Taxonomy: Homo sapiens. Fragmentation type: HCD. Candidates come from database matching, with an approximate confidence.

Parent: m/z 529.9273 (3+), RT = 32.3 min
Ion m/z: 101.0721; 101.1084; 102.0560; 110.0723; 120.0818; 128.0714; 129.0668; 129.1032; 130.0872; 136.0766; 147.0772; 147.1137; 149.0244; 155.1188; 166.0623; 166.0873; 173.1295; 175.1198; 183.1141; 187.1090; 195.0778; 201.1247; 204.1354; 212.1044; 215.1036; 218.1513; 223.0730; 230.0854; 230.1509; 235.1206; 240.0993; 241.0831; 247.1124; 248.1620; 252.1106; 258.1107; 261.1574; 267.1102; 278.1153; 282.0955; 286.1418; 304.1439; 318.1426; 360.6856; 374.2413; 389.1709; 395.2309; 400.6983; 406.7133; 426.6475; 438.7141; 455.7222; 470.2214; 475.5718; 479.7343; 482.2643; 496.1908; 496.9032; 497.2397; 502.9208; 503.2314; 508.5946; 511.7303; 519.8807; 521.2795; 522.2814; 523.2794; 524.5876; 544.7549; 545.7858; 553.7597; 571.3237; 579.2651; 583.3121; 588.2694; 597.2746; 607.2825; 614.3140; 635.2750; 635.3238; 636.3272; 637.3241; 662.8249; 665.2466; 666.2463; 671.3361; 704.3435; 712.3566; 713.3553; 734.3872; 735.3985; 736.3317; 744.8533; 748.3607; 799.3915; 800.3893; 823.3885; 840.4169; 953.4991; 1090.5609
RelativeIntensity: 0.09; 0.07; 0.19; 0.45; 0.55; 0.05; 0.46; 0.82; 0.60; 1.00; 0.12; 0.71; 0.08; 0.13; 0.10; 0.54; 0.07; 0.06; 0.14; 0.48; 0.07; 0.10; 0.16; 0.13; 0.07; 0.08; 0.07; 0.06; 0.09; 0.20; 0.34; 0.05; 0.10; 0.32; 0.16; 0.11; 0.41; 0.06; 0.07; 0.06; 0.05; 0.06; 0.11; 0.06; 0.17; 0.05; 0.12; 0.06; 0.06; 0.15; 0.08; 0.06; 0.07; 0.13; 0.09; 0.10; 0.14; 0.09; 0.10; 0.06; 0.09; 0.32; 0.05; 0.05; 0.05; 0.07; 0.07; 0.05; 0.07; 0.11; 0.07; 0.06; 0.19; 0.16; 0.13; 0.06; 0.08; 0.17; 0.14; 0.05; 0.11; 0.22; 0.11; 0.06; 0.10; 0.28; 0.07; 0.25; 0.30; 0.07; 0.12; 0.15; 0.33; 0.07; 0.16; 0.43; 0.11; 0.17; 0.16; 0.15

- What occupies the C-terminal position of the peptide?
  It is lysine (K).

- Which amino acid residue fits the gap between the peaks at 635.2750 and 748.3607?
  Between the peaks lies a gap of 113.0857, matching leucine or isoleucine (L/I), for which the residue mass is 113.0841.

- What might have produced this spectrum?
  VM(ox)NHHLQETSFTK (near certain, 99%)

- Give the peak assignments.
  101.0721 is Imm-Q, 101.1084 is Imm-K, 102.0560 is Imm-E, 110.0723 is Imm-H, 120.0818 is Imm-F, 129.1032 is y1-H2O, 130.0872 is y1-NH3, 147.1137 is y1, 183.1141 is b2-CH4SO, 230.1509 is y2-H2O, 247.1124 is b2, 248.1620 is y2, 318.1426 is b5++, 389.1709 is NHH internal, 395.2309 is y3, 438.7141 is b7++, 482.2643 is y4, 496.9032 is y12+++, 497.2397 is y12+++ isotope, 503.2314 is b8++, 508.5946 is parent-CH4SO+++, 544.7549 is b9-H2O++, 545.7858 is y9++, 553.7597 is b9++, 583.3121 is y5, 588.2694 is b10-H2O++, 597.2746 is b10++, 607.2825 is a5, 614.3140 is y10++, 635.2750 is b5, 662.8249 is y11-NH3++, 671.3361 is y11++, 712.3566 is y6, 744.8533 is y12++, 748.3607 is b6, 823.3885 is y7-NH3, 840.4169 is y7, 953.4991 is y8, 1090.5609 is y9